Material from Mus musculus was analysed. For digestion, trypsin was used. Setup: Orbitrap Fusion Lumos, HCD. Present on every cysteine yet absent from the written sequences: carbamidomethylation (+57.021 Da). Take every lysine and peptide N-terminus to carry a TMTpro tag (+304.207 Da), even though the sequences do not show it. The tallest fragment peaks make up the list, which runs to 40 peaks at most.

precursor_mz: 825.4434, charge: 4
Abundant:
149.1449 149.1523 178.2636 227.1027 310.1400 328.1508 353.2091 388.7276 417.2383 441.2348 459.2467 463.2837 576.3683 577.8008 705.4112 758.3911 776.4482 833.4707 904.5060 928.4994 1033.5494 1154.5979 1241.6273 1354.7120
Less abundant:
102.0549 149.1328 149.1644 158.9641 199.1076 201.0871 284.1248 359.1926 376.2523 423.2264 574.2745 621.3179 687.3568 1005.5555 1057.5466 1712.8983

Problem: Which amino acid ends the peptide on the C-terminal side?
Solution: The residue is arginine (R).

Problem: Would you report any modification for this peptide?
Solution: No, none to report.

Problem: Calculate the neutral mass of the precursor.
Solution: 3297.744 Da; that is (m/z − 1.00728) times 4.

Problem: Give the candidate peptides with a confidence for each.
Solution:
#1 ASLEAGAEPETIITSGLISPEGLAIDHFR	very strong

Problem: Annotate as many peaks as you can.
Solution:
* 102.05 = immonium E
* 199.11 = internal-EP-CO
* 201.09 = internal-EA
* 227.10 = internal-EP
* 284.12 = internal-PEG
* 310.14 = internal-PET-H2O
* 328.15 = internal-PET
* 359.19 = internal-ITSG
* 376.25 = b1
* 441.23 = y3-H2O
* 459.25 = y3
* 463.28 = b2
* 574.27 = y4
* 576.37 = b3
* 577.80 = y10++
* 621.32 = y11++
* 687.36 = y5
* 705.41 = b4
* 758.39 = y6
* 776.45 = b5
* 833.47 = b6
* 904.51 = b7
* 928.50 = y8
* 1005.56 = a8
* 1033.55 = b8
* 1057.55 = y9
* 1154.60 = y10
* 1241.63 = y11
* 1354.71 = y12
* 1712.90 = y16

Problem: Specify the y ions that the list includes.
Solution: y3, y4, y5, y6, y8, y9, y10, y11, y12 and y16.